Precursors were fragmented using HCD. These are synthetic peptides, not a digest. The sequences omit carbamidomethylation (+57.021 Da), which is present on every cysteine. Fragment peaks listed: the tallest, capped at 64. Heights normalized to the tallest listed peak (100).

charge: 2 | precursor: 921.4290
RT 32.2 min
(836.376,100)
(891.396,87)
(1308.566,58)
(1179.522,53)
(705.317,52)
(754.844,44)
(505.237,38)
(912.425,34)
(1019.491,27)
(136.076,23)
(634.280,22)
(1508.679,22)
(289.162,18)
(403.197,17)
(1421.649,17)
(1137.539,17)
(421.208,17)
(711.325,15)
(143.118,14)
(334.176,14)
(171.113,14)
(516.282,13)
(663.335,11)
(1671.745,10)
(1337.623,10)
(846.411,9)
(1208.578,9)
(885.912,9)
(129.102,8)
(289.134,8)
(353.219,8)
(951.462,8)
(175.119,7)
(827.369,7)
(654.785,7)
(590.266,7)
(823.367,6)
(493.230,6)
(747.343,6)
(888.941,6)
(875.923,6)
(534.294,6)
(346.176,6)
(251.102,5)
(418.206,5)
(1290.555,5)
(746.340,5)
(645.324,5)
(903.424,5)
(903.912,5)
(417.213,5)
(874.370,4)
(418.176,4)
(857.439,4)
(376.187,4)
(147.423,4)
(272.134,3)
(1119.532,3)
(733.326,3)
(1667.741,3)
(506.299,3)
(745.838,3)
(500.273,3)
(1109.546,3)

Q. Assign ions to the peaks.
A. y1+ 175.119; y2+ 289.162; y3+ 418.206; y4+ 505.237; y5+ 634.280; y6+ 705.317; y7+ 891.396; y8+ 1019.491; y9+ 1179.522; y9++ 590.266; y10+ 1308.566; y10++ 654.785; y11+ 1421.649; y11++ 711.325; y12+ 1508.679; y12++ 754.844; y13+ 1671.745; y13++ 836.376; y14++ 885.912; b2+ 171.113; b3+ 334.176; b4+ 421.208; b5+ 534.294; b6+ 663.335; b7+ 823.367; b8+ 951.462; b9+ 1137.539; b10+ 1208.578; b11+ 1337.623; b14+ 1667.741; y2-NH3+ 272.134; y7-NH3+ 874.370; y10-H2O+ 1290.555; y12-H2O++ 745.838; y13-H2O++ 827.369; b4-H2O+ 403.197; b5-H2O+ 516.282; b6-H2O+ 645.324; b9-H2O+ 1119.532; a2+ 143.118; a5+ 506.299; a9+ 1109.546; precursor-H2O++ 912.425; YS internal 251.102; CK internal 289.134; ECK internal 418.176; YSLE internal 493.230; Y immonium 136.076; y12-H2O++ isotope 746.340

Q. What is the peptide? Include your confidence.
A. AVYSLECKWAESENR, probability 99%

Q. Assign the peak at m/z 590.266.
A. m/z 590.266, ion y9++, the last 9 residues (CKWAESENR), charge 2+.

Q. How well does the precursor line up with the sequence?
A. The error is +1.1 ppm relative to the theoretical m/z of 921.4280.

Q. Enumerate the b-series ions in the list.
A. b2, b3, b4, b5, b6, b7, b8, b9, b10, b11 and b14.